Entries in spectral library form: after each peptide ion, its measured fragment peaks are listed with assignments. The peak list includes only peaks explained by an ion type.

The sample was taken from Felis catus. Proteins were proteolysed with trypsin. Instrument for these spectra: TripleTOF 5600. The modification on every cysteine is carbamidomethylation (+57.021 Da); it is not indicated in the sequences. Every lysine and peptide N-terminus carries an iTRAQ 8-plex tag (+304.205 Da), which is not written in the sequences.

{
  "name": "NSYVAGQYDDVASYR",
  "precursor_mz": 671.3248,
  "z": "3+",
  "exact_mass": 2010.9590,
  "mass": [136.076, 158.093, 175.119, 394.122, 425.210, 496.246, 595.319, 652.326, 669.340, 710.347, 825.378, 988.447],
  "rel": [100, 16, 88, 11, 14, 23, 46, 10, 12, 33, 37, 28],
  "label": ["Y immonium", "y1-NH3", "y1", "internal-YDD", "y3", "y4", "y5", "b3-NH3", "b3", "y6", "y7", "y8"]
}
How sure: 0.99

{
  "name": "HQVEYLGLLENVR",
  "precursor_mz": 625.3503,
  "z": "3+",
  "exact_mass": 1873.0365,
  "mass": [136.077, 158.094, 175.121, 186.126, 214.120, 243.136, 244.095, 257.164, 274.189, 277.157, 284.199, 305.215, 334.179, 357.176, 371.207, 388.232, 414.276, 442.271, 481.256, 517.278, 542.335, 570.331, 630.358, 641.411, 669.401, 743.445, 770.444, 781.413, 798.441, 800.457, 913.536, 1076.608, 1205.642, 1304.705],
  "rel": [31, 5, 20, 6, 4, 7, 5, 5, 6, 4, 8, 14, 5, 11, 10, 20, 28, 87, 9, 20, 4, 62, 33, 11, 30, 16, 5, 5, 42, 100, 30, 17, 20, 6],
  "label": ["Y immonium", "y1-NH3", "y1", "internal-NV-CO", "internal-NV", "internal-LE", "internal-EN", "y2-NH3", "y2", "b2-NH3(2+)", "internal-LGL", "whole tag", "internal-YLG", "internal-QVE", "y3-NH3", "y3", "a1", "b1", "b5(2+)", "y4", "a2", "b2", "y5", "a3", "b3", "y6", "a4", "b4-NH3", "b4", "y7", "y8", "y9", "y10", "y11"]
}
How sure: 0.99

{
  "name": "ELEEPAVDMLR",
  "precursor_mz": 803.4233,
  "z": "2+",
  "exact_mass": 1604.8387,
  "mass": [175.119, 288.203, 305.211, 419.237, 434.253, 547.337, 676.373, 801.435, 1059.526, 1172.589],
  "rel": [78, 22, 33, 69, 100, 29, 24, 53, 29, 61],
  "label": ["y1", "y2", "whole tag", "y3", "b1", "b2", "b3", "y7", "y9", "y10"]
}
How sure: 0.99

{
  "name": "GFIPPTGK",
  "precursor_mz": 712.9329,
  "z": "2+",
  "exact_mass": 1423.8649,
  "mass": [305.213, 362.234, 451.321, 481.304, 508.348, 509.302, 594.390, 609.379, 622.385, 706.444, 803.492, 916.576, 1063.633, 1424.871],
  "rel": [6, 23, 6, 25, 4, 67, 19, 4, 73, 12, 100, 4, 3, 69],
  "label": ["whole tag", "b1", "y1", "a2", "y2", "b2", "a3", "y3", "b3", "y4", "y5", "y6", "y7", "precursor"]
}
How sure: 0.99

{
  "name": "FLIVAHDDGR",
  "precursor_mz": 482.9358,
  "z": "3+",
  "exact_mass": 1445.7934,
  "mass": [110.072, 112.087, 158.092, 175.120, 181.110, 209.104, 232.142, 305.211, 308.171, 347.170, 424.280, 452.279, 462.190, 537.365, 565.360, 599.253, 670.297, 678.453, 769.345],
  "rel": [51, 6, 13, 28, 8, 13, 52, 33, 6, 21, 18, 100, 13, 16, 68, 27, 27, 18, 12],
  "label": ["H immonium", "R-NH3 immonium", "y1-NH3", "y1", "internal-AH-CO", "internal-AH", "y2", "whole tag", "internal-VAH", "y3", "a1", "b1", "y4", "a2", "b2", "y5", "y6", "b3", "y7"]
}
How sure: 0.99